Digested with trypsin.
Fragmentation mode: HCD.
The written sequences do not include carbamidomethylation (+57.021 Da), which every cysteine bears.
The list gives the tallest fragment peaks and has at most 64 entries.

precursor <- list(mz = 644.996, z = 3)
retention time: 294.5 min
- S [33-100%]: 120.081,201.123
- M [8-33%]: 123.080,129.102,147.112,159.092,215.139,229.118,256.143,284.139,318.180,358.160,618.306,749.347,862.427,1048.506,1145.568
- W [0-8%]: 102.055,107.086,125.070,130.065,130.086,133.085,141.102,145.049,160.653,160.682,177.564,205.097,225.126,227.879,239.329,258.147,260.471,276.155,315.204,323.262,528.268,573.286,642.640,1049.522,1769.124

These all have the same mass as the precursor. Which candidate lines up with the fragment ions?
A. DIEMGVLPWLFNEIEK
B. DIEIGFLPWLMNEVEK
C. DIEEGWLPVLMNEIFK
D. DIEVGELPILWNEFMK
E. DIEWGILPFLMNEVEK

Choice B, DIEIGFLPWLMNEVEK.

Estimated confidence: 99%
Peak labels: a2 201.123, imm(F) 120.081, b2 229.118, y7 862.427, y9 1145.568, y6 749.347, b3 358.160, internal-PW 284.139, y1-H2O 129.102, y8 1048.506, imm(W) 159.092, y5 618.306, y1 147.112, internal-PW-CO 256.143, internal-IGF 318.180, y9^2 573.286, y1-NH3 130.086, b5 528.268, y2 276.155, imm(E) 102.055, internal-GF 205.097, y2-H2O 258.147